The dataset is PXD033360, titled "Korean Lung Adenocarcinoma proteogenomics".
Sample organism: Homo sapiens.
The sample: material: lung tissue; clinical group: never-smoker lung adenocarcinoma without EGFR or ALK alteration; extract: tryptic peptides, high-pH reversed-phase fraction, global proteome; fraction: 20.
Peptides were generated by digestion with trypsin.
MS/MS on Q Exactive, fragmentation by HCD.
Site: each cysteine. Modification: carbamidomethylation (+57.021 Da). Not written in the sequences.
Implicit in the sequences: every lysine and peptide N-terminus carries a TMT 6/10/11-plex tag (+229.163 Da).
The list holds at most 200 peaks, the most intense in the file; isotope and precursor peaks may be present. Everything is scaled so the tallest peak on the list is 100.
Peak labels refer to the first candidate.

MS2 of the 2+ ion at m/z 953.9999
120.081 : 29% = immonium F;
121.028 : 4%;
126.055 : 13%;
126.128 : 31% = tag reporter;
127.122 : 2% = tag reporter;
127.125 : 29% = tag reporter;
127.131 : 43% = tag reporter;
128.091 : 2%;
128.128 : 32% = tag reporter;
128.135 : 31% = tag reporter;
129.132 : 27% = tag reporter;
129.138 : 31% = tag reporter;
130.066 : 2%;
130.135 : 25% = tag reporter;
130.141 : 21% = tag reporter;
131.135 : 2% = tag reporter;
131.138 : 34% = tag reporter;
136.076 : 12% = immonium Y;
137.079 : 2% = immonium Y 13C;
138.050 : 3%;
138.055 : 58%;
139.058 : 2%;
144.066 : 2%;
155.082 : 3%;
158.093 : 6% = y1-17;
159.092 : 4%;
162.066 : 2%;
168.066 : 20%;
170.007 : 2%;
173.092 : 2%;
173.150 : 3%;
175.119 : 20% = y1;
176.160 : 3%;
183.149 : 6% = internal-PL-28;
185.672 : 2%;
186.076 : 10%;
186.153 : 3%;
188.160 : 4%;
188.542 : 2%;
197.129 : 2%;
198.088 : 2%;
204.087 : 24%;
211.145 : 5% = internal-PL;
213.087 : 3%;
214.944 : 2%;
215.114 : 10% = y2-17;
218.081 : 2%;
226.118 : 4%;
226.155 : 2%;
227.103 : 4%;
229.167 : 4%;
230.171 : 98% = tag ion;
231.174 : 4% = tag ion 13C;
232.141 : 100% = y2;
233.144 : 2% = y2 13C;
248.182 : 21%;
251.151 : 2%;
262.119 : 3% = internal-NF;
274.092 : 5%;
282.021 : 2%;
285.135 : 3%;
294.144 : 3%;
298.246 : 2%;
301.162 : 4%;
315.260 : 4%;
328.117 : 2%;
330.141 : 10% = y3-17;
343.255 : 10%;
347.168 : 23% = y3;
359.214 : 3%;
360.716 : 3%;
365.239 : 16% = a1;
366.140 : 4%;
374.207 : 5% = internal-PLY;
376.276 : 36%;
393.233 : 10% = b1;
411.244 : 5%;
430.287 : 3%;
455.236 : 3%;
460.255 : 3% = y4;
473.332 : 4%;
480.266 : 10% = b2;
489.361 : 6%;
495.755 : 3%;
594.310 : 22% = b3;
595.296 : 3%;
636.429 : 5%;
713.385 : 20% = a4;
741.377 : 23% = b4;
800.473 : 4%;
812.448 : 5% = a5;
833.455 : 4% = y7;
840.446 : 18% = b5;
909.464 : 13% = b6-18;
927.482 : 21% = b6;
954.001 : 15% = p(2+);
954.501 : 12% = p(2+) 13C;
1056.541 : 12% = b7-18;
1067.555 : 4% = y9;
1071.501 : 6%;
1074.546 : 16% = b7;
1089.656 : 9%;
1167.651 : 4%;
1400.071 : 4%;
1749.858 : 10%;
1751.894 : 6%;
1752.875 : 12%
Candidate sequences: {"YSNFVSFPLYLN(+0.98)GR": "99%"}
Elemental formula: C88[13C]4H132N19[15N]O24; Error: +1.3 ppm; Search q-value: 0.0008; Protein match: Heat shock protein 75 kDa, mitochondrial (TRAP1, Q12931); Position in protein: 277-290; Organism: Homo sapiens; Observed mass: 1905.985 Da; Stretches of unproven order: P8-Y10